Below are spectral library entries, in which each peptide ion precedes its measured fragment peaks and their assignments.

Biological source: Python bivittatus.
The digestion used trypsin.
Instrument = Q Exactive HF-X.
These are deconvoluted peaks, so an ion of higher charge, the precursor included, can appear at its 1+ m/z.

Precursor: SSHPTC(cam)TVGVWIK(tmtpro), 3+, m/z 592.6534
• 110.072(0.17) (immonium H)
• 159.092(0.74) (immonium W)
• 170.060(0.08)
• 175.119(0.05)
• 187.087(0.08)
• 230.170(0.10)
• 233.180(0.03)
• 235.119(0.03) (int HP)
• 255.150(0.05)
• 272.176(0.16)
• 276.109(0.03)
• 294.120(0.05) (b(3)-H2O)
• 305.215(0.08) (tag ion)
• 312.130(0.11) (b(3))
• 323.225(0.09)
• 388.289(0.04)
• 404.282(0.06)
• 433.273(0.07)
• 450.318(0.03)
• 451.320(1.00) (y(1))
• 510.232(0.04) (b(5))
• 564.405(0.52) (y(2))
• 616.276(0.03) (int PTC(cam)TVG)
• 670.262(0.04) (b(6))
• 733.457(0.10) (y(3)-NH3)
• 750.484(0.18) (y(3))
• 753.296(0.06) (b(7)-H2O)
• 771.310(0.09) (b(7))
• 852.363(0.04) (b(8)-H2O)
• 870.378(0.05) (b(8))
• 909.388(0.07) (b(9)-H2O)
• 927.399(0.35) (b(9))
• 998.474(0.08) (a(10))
• 1008.457(0.04) (b(10)-H2O)
• 1023.598(0.05)
• 1026.467(0.24) (b(10))
• 1028.513(0.04)
• 1028.613(0.05)
• 1183.627(0.07)
• 1184.739(0.09)
Reliability: confident, 99%

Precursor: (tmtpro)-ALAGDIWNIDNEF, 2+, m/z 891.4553
• 110.072(0.07)
• 120.081(0.10) (immonium F)
• 159.092(0.49) (immonium W)
• 166.087(0.04) (y(1))
• 200.140(0.10) (int NI-CO)
• 216.098(0.04) (int NE-CO)
• 226.082(0.06) (int NE-H2O)
• 228.134(0.07) (int NI)
• 229.119(0.04) (int DI)
• 230.077(0.10) (int DN)
• 230.171(0.05)
• 231.113(0.03)
• 244.093(0.11) (int NE)
• 277.118(0.14) (y(2)-H2O)
• 284.103(0.10)
• 301.130(0.13) (int WN)
• 305.215(0.06) (tag ion)
• 323.225(0.04)
• 342.093(0.06)
• 343.161(0.04) (int NID)
• 359.120(0.08) (int DNE)
• 376.252(0.18) (b(1))
• 414.214(0.03) (int IWN)
• 418.299(0.05)
• 423.256(0.04)
• 451.319(0.08)
• 472.205(0.03) (int IDNE)
• 489.336(0.18) (b(2))
• 560.373(0.16) (b(3))
• 586.248(0.04)
• 617.393(0.05) (b(4))
• 731.420(0.03)
• 732.421(1.00) (b(5))
• 808.913(0.03)
• 817.512(0.09) (a(6))
• 845.505(0.93) (b(6))
• 1003.590(0.05) (a(7))
• 1031.584(0.26) (b(7))
• 1117.630(0.04) (a(8))
• 1145.627(0.20) (b(8))
Reliability: confident, 99%

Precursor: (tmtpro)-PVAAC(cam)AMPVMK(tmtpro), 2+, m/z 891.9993
• 110.072(0.06)
• 230.170(0.36)
• 233.180(0.09)
• 305.214(0.29) (tag ion)
• 323.225(0.10)
• 420.242(0.33)
• 451.320(0.48) (y(1))
• 473.341(0.17) (a(2))
• 501.336(0.30) (b(2))
• 519.310(0.19)
• 532.324(0.10)
• 538.353(0.08)
• 572.373(0.37) (b(3))
• 582.361(0.27) (y(2))
• 606.342(0.17)
• 643.411(0.27) (b(4))
• 677.379(0.16)
• 734.400(0.11)
• 775.447(0.07) (a(5))
• 778.483(1.00) (y(4))
• 783.469(0.07)
• 791.422(0.52)
• 803.441(0.26) (b(5))
• 846.467(0.09)
• 848.436(0.18)
• 864.475(0.46)
• 874.476(0.55) (b(6))
• 909.523(0.20) (y(5))
• 949.601(0.06)
• 977.523(0.08) (a(7))
• 980.562(0.08) (y(6))
• 1005.518(0.54) (b(7))
• 1140.590(0.13) (y(7))
• 1201.639(0.11) (b(9))
• 1211.626(0.12) (y(8))
• 1282.661(0.10) (y(9))
• 1332.680(0.06) (b(10))
• 1553.838(0.06)
• 1622.868(0.11)
• 1626.874(0.68)
Reliability: confident, 99%

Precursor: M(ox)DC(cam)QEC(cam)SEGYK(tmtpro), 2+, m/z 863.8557
• 178.065(0.09)
• 199.072(0.05) (b(2)-CH4SO)
• 209.996(0.06)
• 217.064(0.06)
• 230.170(0.06)
• 233.180(0.06)
• 241.082(0.05)
• 258.108(0.07) (int QE)
• 263.070(0.27) (b(2))
• 272.070(0.06)
• 289.096(0.20) (int C(cam)Q)
• 305.214(0.07) (tag ion)
• 314.080(0.09)
• 331.071(0.06)
• 359.102(0.18) (b(3)-CH4SO)
• 388.287(0.06)
• 401.112(0.09)
• 405.090(0.05) (b(3)-H2O)
• 418.139(0.16) (int C(cam)QE)
• 423.100(0.40) (b(3))
• 440.127(0.15)
• 451.320(0.79) (y(1))
• 460.150(0.07)
• 487.161(0.05) (b(4)-CH4SO)
• 551.159(0.12) (b(4))
• 614.383(0.32) (y(2))
• 616.204(0.07) (b(5)-CH4SO)
• 671.405(1.00) (y(3))
• 680.201(0.17) (b(5))
• 782.437(0.10) (y(4)-H2O)
• 800.447(0.32) (y(4))
• 887.479(0.60) (y(5))
• 1047.510(0.61) (y(6))
• 1158.542(0.14) (y(7)-H2O)
• 1176.553(0.35) (y(7))
• 1287.583(0.11) (y(8)-NH3)
• 1304.615(0.07) (y(8))
• 1565.844(0.17)
• 1569.850(0.20)
• 1726.975(0.51)
Reliability: confident, 99%

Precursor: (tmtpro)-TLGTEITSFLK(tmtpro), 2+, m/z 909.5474
• 110.072(0.10)
• 120.081(0.08) (immonium F)
• 136.076(0.08)
• 230.170(0.20)
• 232.177(0.05)
• 233.180(0.12)
• 305.215(0.20) (tag ion)
• 323.225(0.18)
• 388.290(0.08)
• 406.262(0.18) (b(1))
• 418.299(0.05)
• 451.320(0.51) (y(1))
• 519.312(0.07)
• 519.346(0.10) (b(2))
• 550.388(0.05)
• 564.405(0.13) (y(2))
• 576.368(0.06) (b(3))
• 605.395(0.09)
• 632.393(0.04)
• 651.436(0.06)
• 677.415(0.06) (b(4))
• 711.472(0.09) (y(3))
• 798.505(0.05) (y(4))
• 799.507(0.07)
• 806.458(0.21) (b(5))
• 899.552(0.15) (y(5))
• 901.044(0.05)
• 919.542(0.06) (b(6))
• 920.547(0.09)
• 1012.635(0.06) (y(6))
• 1020.589(0.08) (b(7))
• 1089.613(0.05) (b(8)-H2O)
• 1107.621(0.07) (b(8))
• 1236.683(0.07) (b(9)-H2O)
• 1254.691(0.05) (b(9))
• 1300.754(0.08)
• 1368.779(0.09)
• 1657.955(0.43)
• 1661.966(0.47)
• 1819.092(1.00)
Reliability: confident, 99%